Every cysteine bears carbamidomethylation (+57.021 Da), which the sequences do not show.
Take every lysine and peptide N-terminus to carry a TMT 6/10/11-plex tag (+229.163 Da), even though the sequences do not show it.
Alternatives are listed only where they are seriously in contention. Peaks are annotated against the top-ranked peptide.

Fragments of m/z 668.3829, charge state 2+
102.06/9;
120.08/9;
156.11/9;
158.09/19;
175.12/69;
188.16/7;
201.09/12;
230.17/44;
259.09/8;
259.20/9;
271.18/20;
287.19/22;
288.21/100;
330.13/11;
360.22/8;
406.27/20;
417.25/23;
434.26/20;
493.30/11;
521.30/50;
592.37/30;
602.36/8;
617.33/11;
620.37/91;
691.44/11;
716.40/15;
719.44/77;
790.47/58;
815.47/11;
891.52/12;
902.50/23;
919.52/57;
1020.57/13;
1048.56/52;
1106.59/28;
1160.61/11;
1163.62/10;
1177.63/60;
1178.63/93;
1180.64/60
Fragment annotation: 175.12 y1 +R | 288.21 y2 +I | 417.25 y3 +E | 617.33 y5 +AE | 716.40 y6 +V | 815.47 y7 +V | 902.50 y8 +S | 287.19 b1 +G | 434.26 b2 +F | 521.30 b3 +S | 620.37 b4 +V | 719.44 b5 +V | 790.47 b6 +A | 919.52 b7 +E | 1048.56 b8 +E | 158.09 y1-NH3 | 271.18 y2-NH3 | 602.36 b4-H2O | 259.20 a1 | 406.27 a2 | 493.30 a3 | 592.37 a4 | 691.44 a5 | 891.52 a7 | 1020.57 a8 | 201.09 AE internal | 259.09 EE internal | 330.13 AEE internal | 102.06 imm. E | 120.08 imm. F | 230.17 cleaved tag
Suggested sequence: GFSVVAEEIR
Confidence in the match: very strong
Molecular formula: C57[13C]4H99N14[15N]O18; Monoisotopic mass: 1334.7397 Da; Precursor mass error: +8.6 ppm; Intensity explained: 76%; Organism: Desulfitobacterium hafniense

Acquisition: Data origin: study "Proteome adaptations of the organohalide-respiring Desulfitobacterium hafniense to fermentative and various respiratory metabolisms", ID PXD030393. Species of origin: Desulfitobacterium hafniense DCB-2. The digesting enzyme was trypsin. Precursors were fragmented using HCD; instrument: Orbitrap Fusion Lumos.